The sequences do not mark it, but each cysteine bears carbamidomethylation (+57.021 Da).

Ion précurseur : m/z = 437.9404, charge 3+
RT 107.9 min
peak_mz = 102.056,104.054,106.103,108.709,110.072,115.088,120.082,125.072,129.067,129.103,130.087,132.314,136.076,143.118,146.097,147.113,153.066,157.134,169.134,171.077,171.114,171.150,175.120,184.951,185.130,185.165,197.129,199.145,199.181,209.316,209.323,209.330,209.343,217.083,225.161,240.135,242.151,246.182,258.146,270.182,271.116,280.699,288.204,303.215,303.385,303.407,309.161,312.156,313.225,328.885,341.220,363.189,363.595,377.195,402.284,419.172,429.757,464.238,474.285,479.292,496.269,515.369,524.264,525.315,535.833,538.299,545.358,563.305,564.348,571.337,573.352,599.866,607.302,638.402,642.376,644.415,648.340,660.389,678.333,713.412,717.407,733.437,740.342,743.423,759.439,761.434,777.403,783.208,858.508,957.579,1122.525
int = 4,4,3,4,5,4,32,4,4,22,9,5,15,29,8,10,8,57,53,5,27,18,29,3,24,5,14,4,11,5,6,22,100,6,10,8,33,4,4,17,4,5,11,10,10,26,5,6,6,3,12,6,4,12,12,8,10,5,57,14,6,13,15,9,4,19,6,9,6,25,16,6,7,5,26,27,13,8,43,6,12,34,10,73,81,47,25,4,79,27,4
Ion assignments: 175.120 -> y1 +R | 303.215 -> y2 +K | 402.284 -> y3 +V | 515.369 -> y4 +L | 644.415 -> y5 +E | 759.439 -> y6 +D | 858.508 -> y7 +V | 429.757 -> y7^2+ | 957.579 -> y8 +V | 479.292 -> y8^2+ | 535.833 -> y9^2+ +L | 564.348 -> y10^2+ +G | 599.866 -> y11^2+ +A | 185.130 -> b2 +LA | 242.151 -> b3 +G | 157.134 -> a2 | 270.182 -> int. GLV | 341.220 -> int. AGLV | 102.056 -> Imm-E
Candidates, best first: {"LAGLVVDELVKR": "almost certain"}
Chemical formula: C59H106N16O17
Precursor error: +5.5 ppm
Intensity explained: 30%
Observed mass: 1310.799 Da

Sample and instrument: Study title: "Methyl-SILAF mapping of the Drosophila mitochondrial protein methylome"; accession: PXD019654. Sample species: Drosophila melanogaster. The proteins underwent trypsin digestion. Fragmented by HCD.